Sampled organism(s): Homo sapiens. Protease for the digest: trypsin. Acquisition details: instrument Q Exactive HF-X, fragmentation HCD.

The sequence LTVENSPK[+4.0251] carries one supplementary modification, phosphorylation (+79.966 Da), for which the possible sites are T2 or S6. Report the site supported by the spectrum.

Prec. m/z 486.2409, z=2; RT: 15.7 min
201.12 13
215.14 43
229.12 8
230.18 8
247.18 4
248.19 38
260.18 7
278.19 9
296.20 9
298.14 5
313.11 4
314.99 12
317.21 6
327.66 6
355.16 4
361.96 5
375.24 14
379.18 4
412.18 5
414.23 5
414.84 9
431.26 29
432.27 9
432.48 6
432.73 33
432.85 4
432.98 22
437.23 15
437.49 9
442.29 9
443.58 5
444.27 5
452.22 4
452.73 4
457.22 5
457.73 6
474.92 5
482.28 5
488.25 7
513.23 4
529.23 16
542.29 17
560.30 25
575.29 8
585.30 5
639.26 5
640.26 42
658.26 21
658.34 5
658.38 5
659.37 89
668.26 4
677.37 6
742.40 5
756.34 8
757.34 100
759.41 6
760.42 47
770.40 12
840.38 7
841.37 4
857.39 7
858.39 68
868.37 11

Supporting ion data: b_2 at 215.14, y_4 at 529.23 and y_6 at 757.34. Fit: S6, not T2. The site is S6, that is, LTVENS[+79.9663]PK[+4.0251].

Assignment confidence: high, 99%
Interpreted peaks:
- 201.12: int TV
- 215.14: b_2
- 229.12: int VE
- 230.18: y_2-H2O
- 248.19: y_2
- 296.20: b_3-H2O
- 317.21: y_3-H3PO4
- 431.26: y_4-H3PO4
- 529.23: y_4
- 560.30: y_5-H3PO4
- 640.26: y_5-H2O
- 659.37: y_6-H3PO4
- 757.34: y_6
- 760.42: y_7-H3PO4
- 840.38: y_7-H2O
- 841.37: y_7-NH3
- 858.39: y_7